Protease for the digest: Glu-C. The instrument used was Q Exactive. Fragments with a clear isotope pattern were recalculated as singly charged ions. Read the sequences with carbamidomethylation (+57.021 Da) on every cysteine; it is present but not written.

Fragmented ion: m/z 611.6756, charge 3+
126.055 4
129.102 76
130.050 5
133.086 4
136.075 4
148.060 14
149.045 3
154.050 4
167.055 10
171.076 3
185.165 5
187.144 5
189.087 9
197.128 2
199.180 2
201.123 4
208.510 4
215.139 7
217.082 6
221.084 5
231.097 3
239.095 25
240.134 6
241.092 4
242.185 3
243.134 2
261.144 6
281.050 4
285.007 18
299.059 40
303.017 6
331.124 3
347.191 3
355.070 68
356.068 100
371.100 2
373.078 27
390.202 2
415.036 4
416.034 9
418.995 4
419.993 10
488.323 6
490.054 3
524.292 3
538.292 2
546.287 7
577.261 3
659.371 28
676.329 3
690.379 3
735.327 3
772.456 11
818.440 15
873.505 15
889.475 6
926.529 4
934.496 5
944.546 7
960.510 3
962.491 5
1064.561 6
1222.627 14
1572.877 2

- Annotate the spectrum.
  m/z 130.050: y1-H2O
m/z 148.060: y1
m/z 242.185: b2
m/z 243.134: y2-H2O
m/z 261.144: y2
m/z 488.323: b4
m/z 546.287: y4
m/z 659.371: y5
m/z 772.456: y6
m/z 818.440: b7
m/z 873.505: y7
m/z 889.475: b8
m/z 926.529: y8-H2O
m/z 944.546: y8
m/z 960.510: b9
m/z 1572.877: b14

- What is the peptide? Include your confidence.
  KLFVTNDAATILRELE, probability 0.99

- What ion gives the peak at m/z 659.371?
  At m/z 659.371 the ion is y5, which denotes the last 5 residues (LRELE), charge 1+.

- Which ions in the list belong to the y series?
  y1, y2, y4, y5, y6, y7 and y8.

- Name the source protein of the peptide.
  T-complex protein 1 subunit theta (CCT8, P50990), residues 62 to 77.

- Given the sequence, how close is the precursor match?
  The calculated m/z is 611.6754, so the error is +0.3 ppm.